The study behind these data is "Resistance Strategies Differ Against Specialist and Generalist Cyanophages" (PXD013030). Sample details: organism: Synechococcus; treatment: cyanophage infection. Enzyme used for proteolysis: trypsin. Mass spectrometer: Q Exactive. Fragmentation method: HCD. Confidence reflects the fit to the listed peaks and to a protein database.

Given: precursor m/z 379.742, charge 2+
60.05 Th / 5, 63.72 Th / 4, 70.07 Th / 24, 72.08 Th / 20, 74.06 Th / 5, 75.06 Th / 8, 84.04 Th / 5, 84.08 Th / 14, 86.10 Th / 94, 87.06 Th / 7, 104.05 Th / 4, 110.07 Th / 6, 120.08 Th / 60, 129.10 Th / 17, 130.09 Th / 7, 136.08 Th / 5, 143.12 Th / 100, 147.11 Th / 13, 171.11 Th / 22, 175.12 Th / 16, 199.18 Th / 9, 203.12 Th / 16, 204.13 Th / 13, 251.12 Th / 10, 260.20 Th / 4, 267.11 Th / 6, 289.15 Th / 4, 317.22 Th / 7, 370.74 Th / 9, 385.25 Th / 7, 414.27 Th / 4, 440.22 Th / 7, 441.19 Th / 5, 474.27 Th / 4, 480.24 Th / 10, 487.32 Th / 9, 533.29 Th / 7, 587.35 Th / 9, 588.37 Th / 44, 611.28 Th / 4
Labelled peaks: imm S = 60.05, imm V = 72.08, imm K-NH3 = 84.08, imm L/I = 86.10, y1-H2O = 129.10, y1-NH3 = 130.09, a1 = 143.12, y1 = 147.11, b1 = 171.11, y3 = 317.22, parent-H2O++ = 370.74, y6 = 588.37
Peptide call: (+57.02)-LASLAVK
ID confidence: 55%
Alternatives: something unlisted (45%)
Precursor neutral mass: 757.469 Da